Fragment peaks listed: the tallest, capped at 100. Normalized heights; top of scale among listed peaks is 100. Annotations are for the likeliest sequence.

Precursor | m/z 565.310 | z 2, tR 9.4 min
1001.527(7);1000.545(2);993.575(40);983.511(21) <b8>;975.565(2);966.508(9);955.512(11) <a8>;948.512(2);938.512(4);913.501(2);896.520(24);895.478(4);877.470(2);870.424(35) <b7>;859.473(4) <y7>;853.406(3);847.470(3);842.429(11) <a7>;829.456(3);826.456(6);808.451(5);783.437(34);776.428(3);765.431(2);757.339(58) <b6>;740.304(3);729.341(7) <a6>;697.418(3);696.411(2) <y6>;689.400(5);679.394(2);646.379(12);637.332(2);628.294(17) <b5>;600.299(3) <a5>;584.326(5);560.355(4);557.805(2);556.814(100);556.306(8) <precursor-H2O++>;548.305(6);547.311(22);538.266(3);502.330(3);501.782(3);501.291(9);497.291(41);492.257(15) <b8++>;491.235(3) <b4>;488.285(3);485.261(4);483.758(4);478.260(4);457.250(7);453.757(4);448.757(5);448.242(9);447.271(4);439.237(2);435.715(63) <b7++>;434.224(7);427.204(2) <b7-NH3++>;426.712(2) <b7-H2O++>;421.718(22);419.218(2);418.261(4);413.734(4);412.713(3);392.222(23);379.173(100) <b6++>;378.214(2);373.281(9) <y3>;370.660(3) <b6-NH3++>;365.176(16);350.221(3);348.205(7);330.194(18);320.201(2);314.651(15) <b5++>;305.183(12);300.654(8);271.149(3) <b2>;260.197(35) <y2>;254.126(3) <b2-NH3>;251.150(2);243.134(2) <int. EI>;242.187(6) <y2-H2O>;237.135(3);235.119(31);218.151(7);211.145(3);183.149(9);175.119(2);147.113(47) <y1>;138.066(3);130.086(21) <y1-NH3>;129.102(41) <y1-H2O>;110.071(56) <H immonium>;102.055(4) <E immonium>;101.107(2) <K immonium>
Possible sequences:
  NRYGHEILK	confident
Elemental formula: C50H80N16O14; Share of listed intensity explained: 49%; Backbone bonds with an ion: 7 of 8; Protein: Ornithine carbamoyltransferase (argF, Q6LZS1); Protein positions: 27-35; Organism: Methanococcus maripaludis
Likely co-fragmented peptide: HPIHVLESAK (2+), giving 218.151 (y2) | 235.119 (b2) | 305.183 (y3) | 348.205 (b3) | 434.224 (y4) | 485.261 (b4) | 547.311 (y5) | 646.379 (y6) | 697.418 (b6) | 783.437 (y7) | 826.456 (b7) | 896.520 (y8) | 993.575 (y9)

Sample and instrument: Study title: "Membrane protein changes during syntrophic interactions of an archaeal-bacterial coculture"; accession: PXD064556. Organisms in this study: Nitratidesulfovibrio vulgaris str. Hildenborough and Methanococcus maripaludis S2. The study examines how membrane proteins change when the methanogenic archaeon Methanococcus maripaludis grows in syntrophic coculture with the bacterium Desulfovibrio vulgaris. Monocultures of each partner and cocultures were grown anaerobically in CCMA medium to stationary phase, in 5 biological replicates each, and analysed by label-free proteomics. Conditions of this sample: treatment: monoculture; material: whole cells; medium: CCMA medium, anaerobic, 37 °C; time: stationary phase. Digestion of the proteins employed trypsin. Recorded with HCD fragmentation (instrument: Orbitrap Exploris 480).